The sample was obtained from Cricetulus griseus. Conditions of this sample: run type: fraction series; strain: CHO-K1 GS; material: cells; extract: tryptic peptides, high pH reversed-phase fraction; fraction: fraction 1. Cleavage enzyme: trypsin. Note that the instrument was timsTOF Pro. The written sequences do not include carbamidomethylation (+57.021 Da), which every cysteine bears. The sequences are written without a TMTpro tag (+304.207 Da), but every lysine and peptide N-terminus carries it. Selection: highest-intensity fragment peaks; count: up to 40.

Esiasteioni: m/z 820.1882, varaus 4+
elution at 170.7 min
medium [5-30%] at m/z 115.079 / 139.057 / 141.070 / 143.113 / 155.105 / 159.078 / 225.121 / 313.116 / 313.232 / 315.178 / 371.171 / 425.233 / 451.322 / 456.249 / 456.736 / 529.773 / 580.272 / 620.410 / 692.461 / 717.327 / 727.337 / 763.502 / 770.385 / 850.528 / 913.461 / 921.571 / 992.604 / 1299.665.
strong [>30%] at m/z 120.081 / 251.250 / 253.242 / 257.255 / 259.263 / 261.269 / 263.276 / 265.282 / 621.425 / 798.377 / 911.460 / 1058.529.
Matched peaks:
451.32,y1 +K
621.43,y3 +GL
692.46,y4 +A
763.50,y5 +A
850.53,y6 +S
921.57,y7 +A
992.60,y8 +A
580.27,b2 +CD
727.34,b3 +F
798.38,b4 +A
911.46,b5 +L
1058.53,b6 +F
1299.67,b9 +LGA
770.39,a4
159.08,internal-AS
120.08,F immonium
Interpretation: CDFALFLGASSENAGTLGAVAASAAGLK
Confidence in the match: fairly confident
PTMs: only the fixed ones
Calculated mass: 3276.7310 Da
Error: -2.2 ppm
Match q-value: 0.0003
Precursor neutral mass: 3276.724 Da
Order taken from the database: C1-D2, L7-A9, S10-V20, G26-L27